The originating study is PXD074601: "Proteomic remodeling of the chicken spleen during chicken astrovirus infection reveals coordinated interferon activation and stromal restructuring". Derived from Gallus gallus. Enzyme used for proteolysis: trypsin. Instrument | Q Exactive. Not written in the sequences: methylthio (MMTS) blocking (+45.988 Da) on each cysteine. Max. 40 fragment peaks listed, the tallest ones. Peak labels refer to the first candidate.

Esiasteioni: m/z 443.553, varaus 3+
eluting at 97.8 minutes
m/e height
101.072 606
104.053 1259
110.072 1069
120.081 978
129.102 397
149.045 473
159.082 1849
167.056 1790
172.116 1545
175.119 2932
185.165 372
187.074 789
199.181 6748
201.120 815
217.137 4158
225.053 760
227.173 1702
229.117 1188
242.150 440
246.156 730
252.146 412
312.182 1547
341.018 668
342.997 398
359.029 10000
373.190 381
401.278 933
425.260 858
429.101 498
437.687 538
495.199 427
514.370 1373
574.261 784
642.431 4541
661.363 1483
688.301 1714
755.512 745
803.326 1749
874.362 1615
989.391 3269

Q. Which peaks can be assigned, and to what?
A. 110.072 (imm. H), 175.119 (y1), 199.181 (a2), 227.173 (b2), 312.182 (y2), 425.260 (y3), 437.687 (y7(2+)), 495.199 (y8(2+)), 574.261 (y4), 688.301 (y5), 803.326 (y6), 874.362 (y7), 989.391 (y8)

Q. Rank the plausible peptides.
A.
1) LLIDADNCLHR [99%]

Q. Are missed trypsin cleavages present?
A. Missed sites: 0.